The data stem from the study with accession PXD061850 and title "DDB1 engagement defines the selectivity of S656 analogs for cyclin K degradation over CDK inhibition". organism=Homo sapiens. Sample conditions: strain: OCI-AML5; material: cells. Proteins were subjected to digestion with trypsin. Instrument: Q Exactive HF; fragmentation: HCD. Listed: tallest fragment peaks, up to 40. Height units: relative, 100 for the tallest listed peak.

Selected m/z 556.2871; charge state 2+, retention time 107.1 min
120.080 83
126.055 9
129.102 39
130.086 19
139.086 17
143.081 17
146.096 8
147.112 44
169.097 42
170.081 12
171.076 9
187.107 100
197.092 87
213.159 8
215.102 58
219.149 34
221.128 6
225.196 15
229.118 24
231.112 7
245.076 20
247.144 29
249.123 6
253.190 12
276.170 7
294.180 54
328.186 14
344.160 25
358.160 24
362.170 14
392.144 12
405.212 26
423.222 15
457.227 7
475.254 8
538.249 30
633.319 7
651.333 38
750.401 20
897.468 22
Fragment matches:
y1 147.112
y2 294.180
y3 423.222
y4 538.249
y5 651.333
y6 750.401
y7 897.468
b2 215.102
b3 362.170
y1-H2O 129.102
y1-NH3 130.086
y2-H2O 276.170
y3-H2O 405.212
y5-H2O 633.319
b2-H2O 197.092
b3-H2O 344.160
a2 187.107
VL internal 213.159
FV-CO internal 219.149
TF-CO internal 221.128
LD internal 229.118
TF-H2O internal 231.112
DE internal 245.076
FV internal 247.144
TF internal 249.123
VLD internal 328.186
LDE internal 358.160
DEF internal 392.144
VLDE internal 457.227
FVLD internal 475.254
imm. F 120.080
Best candidate: [Delta:H(2)C(2)]-STFVLDEFK - very likely
Mods: an acetaldehyde adduct on the N-terminus
Mass error: -0.1 ppm
Explained intensity: 86%
Cleavages seen: 7 of 8
Protein: Elongation factor 1-gamma (EEF1G, P26641)
Location: 286-294
Precursor neutral mass: 1110.560 Da